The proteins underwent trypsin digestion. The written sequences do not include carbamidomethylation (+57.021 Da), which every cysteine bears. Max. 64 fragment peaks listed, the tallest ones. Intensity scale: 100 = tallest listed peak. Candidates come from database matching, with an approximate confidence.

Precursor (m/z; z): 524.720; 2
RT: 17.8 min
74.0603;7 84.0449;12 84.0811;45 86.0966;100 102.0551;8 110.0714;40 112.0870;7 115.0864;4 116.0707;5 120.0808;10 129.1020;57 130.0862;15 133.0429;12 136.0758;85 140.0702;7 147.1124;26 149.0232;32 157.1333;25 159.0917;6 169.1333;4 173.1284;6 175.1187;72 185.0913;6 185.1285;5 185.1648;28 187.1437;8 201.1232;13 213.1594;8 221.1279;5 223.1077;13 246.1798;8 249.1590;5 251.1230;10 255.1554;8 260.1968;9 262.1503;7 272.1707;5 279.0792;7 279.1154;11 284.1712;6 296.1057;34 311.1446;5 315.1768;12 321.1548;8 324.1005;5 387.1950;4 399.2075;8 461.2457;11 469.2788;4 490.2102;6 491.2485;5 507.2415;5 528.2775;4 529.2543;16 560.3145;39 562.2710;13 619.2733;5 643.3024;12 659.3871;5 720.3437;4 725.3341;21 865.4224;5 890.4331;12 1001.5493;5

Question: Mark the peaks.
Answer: 175.1187: y1+, 262.1503: y2+, 399.2075: y3+, 562.2710: y4+, 725.3341: y5+, 324.1005: b2+, 133.0429: a1+, 296.1057: a2+, 110.0714: immonium H, 112.0870: immonium R-NH3, 136.0758: immonium Y

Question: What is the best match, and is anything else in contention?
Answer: CYYYHSR, confident

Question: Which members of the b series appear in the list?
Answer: b2.

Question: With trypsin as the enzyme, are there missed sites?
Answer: Count: 0.

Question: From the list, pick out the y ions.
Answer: y1, y2, y3, y4 and y5.